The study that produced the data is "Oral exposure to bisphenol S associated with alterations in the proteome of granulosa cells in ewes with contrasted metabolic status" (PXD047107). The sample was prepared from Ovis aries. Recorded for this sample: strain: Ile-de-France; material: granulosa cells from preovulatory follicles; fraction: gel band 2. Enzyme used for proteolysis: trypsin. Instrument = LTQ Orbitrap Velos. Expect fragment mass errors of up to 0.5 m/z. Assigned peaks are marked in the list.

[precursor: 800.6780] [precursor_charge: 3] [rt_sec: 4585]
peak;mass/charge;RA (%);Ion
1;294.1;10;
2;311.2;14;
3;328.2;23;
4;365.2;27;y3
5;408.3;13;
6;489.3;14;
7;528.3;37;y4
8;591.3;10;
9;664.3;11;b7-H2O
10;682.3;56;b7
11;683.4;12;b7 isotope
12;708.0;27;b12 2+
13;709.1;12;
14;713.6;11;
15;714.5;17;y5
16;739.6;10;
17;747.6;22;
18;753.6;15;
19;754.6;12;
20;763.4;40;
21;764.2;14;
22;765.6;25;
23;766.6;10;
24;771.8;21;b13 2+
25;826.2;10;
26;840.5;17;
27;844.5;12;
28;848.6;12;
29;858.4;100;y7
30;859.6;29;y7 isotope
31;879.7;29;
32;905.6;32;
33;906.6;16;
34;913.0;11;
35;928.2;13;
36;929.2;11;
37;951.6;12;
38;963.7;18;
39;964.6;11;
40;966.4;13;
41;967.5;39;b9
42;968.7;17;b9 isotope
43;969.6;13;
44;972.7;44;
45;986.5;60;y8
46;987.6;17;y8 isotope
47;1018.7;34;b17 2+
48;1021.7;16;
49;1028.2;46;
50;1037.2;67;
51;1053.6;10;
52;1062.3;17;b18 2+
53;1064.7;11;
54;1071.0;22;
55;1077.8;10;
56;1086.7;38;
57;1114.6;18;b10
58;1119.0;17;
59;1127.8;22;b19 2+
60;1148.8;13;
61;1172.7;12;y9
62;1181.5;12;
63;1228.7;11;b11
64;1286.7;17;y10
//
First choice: HGTDDGVVWM(+15.99)NWQGSWYSMK (firm, 99%)
Modifications: oxidation on M10
Calculated mass: 2399.0099 Da
Precursor mass error: +0.9 ppm
Measured neutral mass: 2399.012 Da